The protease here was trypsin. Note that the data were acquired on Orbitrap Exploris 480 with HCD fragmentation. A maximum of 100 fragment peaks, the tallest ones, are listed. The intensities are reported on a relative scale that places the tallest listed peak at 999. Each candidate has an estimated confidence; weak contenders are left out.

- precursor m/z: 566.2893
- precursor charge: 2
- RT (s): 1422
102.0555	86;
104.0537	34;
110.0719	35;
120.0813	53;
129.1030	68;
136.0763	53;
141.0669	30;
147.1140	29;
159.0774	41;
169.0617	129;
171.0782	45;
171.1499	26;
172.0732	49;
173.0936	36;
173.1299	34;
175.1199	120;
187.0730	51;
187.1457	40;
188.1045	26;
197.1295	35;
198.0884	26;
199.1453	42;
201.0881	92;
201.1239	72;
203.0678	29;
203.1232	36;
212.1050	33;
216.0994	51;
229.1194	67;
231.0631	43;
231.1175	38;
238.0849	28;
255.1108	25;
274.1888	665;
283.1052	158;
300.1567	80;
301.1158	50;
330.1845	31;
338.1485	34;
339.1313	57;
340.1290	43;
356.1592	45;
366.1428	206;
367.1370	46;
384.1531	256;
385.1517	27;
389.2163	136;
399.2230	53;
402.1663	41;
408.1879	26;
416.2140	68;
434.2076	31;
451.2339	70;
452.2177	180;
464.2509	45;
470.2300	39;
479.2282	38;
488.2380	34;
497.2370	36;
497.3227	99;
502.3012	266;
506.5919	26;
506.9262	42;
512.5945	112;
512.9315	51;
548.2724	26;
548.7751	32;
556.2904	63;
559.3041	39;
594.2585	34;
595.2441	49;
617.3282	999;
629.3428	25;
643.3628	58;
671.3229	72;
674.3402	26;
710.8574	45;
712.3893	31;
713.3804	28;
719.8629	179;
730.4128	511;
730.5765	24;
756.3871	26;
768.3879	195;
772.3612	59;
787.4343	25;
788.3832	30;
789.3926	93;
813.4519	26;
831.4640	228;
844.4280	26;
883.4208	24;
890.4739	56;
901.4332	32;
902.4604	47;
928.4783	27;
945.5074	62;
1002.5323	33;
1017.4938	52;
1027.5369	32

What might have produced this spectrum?
EGNTLDLDVR
Estimated probability: 99%
Runners-up: -

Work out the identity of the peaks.
  102.06 a1+
  159.08 a2+
  169.06 b2-H2O+
  172.07 internal GN
  175.12 y1+
  187.07 b2+
  188.10 internal NT-CO
  198.09 internal NT-H2O
  201.12 internal LD-CO
  216.10 internal NT
  229.12 internal LD
  274.19 y2+
  283.11 b3-H2O+
  301.12 b3+
  384.15 b4-H2O+
  389.22 y3+
  402.17 b4+
  464.25 y8-H2O++
  497.24 b5-H2O+
  502.30 y4+
  617.33 y5+
  713.38 y6-NH3+
  730.41 y6+
  813.45 y7-H2O+
  831.46 y7+
  928.48 y8-NH3+
  945.51 y8+
  1002.53 y9+

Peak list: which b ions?
b2, b3 and b4.

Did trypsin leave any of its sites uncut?
None were missed.

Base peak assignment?
You are looking at y5+ at m/z 617.3282, which corresponds to the last 5 residues (DLDVR), charge 1+.

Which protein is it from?
TolC family protein (C3Y92_18560, A0A4V0YRA6, Solidesulfovibrio carbinolicus), residues 384 to 393.